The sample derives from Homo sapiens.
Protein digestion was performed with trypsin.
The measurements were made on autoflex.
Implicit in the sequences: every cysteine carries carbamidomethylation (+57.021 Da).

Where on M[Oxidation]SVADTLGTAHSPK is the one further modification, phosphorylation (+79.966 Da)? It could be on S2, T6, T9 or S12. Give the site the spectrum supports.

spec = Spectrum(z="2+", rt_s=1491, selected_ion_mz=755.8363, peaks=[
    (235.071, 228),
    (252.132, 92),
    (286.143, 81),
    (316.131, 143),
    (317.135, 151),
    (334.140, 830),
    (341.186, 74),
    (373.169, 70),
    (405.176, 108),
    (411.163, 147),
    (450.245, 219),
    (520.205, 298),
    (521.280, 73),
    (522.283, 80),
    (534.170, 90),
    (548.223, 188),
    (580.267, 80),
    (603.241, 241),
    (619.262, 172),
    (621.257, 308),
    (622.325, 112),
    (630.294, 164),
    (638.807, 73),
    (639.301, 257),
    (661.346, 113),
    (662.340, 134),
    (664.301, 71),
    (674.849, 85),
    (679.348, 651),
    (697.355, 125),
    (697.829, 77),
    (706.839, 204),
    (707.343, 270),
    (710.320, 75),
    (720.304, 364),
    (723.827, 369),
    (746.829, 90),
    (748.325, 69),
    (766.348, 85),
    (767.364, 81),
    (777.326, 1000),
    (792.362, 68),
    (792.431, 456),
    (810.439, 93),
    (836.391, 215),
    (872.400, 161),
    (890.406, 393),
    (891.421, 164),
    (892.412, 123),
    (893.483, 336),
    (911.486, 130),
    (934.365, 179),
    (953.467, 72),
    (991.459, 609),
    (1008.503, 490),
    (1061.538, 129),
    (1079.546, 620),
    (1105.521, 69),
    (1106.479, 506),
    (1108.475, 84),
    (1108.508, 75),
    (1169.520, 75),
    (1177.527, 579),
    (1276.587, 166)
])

When tested against y3 at 411.163, y4 at 548.223 and y5 at 619.262, the placement at S12 holds and the placement at T9 does not. y6 at 720.304, y7 at 777.326 and y8 at 890.406 will fit S12 but will not fit T6. S12 accounts for b3 at 334.140, y7 at 777.326 and y9 at 991.459, which S2 cannot do. So it is S12: M[Oxidation]SVADTLGTAHS[Phospho]PK.

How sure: 99%
Assigned peaks: 411.163: y3, 548.223: y4, 619.262: y5, 720.304: y6, 777.326: y7, 890.406: y8, 991.459: y9, 1106.479: y10, 1177.527: y11, 1276.587: y12, 638.807: y12²⁺, 235.071: b2, 334.140: b3, 405.176: b4, 520.205: b5, 621.257: b6, 892.412: b9, 450.245: y4-H3PO4, 521.280: y5-H3PO4, 622.325: y6-H3PO4, 679.348: y7-H3PO4, 792.431: y8-H3PO4, 872.400: y8-H2O, 893.483: y9-H3PO4, 1008.503: y10-H3PO4, 1079.546: y11-H3PO4, 580.267: y11-H2O²⁺, 630.294: y12-NH3²⁺, 316.131: b3-H2O, 603.241: b6-H2O, 1169.520: b12-H3PO4, 706.839: precursor-H3PO4²⁺, 723.827: precursor-CH4SO²⁺, 746.829: precursor-H2O²⁺, 373.169: internal-SVAD, 707.343: precursor-H3PO4²⁺ isotope